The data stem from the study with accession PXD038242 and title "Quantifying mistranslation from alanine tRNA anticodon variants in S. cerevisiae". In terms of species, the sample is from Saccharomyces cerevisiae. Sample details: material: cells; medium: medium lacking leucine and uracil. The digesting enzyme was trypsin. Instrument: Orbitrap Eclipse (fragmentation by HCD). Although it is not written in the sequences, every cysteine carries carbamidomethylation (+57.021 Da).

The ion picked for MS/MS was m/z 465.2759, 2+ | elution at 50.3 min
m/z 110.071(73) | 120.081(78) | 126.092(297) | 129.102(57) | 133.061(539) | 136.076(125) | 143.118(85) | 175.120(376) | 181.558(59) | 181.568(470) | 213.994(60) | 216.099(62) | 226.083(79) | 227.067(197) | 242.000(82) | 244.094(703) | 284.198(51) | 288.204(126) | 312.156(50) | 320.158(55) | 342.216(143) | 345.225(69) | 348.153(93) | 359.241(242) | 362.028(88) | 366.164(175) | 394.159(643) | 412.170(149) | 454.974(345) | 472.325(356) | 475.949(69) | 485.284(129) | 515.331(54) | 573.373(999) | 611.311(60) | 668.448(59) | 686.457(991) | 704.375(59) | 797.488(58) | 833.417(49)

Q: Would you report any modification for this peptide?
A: No, there is none to report.

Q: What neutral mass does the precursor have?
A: A neutral mass of 928.537 Da follows from (m/z − 1.00728) × 2.

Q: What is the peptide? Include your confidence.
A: DQLTLALR, very strong, 99%

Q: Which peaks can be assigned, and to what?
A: 175.120 -> y1; 216.099 -> a2; 226.083 -> b2-H2O; 227.067 -> b2-NH3; 244.094 -> b2; 288.204 -> y2; 342.216 -> y3-NH3; 359.241 -> y3; 472.325 -> y4; 573.373 -> y5; 668.448 -> y6-H2O; 686.457 -> y6; 797.488 -> y7-NH3

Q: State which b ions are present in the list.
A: b2.

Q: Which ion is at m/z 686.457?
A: At m/z 686.457: y6, corresponding to the last 6 residues (LTLALR), charge 1+.

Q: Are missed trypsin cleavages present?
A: No site was missed.